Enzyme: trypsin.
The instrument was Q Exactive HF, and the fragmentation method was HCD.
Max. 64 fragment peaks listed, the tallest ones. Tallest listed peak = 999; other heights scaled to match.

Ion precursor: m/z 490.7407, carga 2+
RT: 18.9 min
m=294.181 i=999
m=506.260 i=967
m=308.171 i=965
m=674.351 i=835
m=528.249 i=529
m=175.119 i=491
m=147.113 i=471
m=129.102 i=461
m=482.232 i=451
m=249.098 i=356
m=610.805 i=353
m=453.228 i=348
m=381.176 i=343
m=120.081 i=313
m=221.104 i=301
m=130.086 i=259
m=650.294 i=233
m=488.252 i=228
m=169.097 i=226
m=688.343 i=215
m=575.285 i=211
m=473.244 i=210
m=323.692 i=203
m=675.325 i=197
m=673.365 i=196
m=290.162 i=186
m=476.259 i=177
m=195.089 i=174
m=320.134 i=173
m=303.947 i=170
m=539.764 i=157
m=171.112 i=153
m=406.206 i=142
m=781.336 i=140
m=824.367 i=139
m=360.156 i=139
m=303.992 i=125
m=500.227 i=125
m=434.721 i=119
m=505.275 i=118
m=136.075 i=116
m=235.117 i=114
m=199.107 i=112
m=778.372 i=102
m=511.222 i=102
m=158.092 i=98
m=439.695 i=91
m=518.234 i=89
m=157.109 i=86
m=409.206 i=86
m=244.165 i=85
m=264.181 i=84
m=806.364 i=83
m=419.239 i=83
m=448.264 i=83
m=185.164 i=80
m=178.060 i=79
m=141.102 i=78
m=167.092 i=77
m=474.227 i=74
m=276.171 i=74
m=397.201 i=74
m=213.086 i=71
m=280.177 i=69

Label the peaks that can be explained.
{"175.119": "y_1", "453.228": "y_3", "824.367": "y_8", "528.249": "b_6", "675.325": "b_7", "806.364": "b_8", "157.109": "y_1-H2O", "158.092": "y_1-NH3", "511.222": "b_6-NH3", "778.372": "a_8", "482.232": "precursor-NH3++", "120.081": "imm(F)"}

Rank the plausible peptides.
1. RAGAGDFMR	95%
Probable second peptide in the scan: IGHPAPNFK (2+, m/z 490.77): y_1 147.113, b_2 171.112, y_2 294.181, b_3 308.171, b_5 476.259, y_4 505.275, y_6 673.365